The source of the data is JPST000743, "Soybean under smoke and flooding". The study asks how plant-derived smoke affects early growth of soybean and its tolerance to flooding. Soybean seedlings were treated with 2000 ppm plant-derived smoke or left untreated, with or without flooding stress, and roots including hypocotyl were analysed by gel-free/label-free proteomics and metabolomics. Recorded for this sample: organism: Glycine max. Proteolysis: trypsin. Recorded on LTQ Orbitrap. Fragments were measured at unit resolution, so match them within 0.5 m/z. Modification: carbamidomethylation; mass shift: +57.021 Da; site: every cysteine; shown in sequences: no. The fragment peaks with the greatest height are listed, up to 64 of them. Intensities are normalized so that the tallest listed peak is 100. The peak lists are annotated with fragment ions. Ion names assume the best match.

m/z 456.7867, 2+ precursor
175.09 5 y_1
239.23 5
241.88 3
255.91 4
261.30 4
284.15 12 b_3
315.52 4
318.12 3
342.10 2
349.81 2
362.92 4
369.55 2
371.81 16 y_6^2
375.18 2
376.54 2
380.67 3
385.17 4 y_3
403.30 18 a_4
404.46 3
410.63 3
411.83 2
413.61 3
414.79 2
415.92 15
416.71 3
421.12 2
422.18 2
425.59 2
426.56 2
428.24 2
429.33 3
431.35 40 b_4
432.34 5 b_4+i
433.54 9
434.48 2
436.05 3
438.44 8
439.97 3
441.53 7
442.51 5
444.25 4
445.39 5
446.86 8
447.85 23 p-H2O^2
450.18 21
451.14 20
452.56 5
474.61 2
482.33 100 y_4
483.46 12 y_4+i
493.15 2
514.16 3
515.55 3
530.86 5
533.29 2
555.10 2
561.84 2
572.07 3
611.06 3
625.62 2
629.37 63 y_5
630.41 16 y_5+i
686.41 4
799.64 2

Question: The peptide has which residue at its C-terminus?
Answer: Arginine, i.e. R.

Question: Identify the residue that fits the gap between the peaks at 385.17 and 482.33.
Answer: The match is proline (P): gap 97.16, residue mass 97.05.

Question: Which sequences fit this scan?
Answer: LGIFPPLR
Estimated confidence: high, 99%

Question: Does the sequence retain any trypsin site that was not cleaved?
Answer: Zero.

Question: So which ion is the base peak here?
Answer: mz=482.33; ion=y_4; description=the last 4 residues (PPLR), charge 1+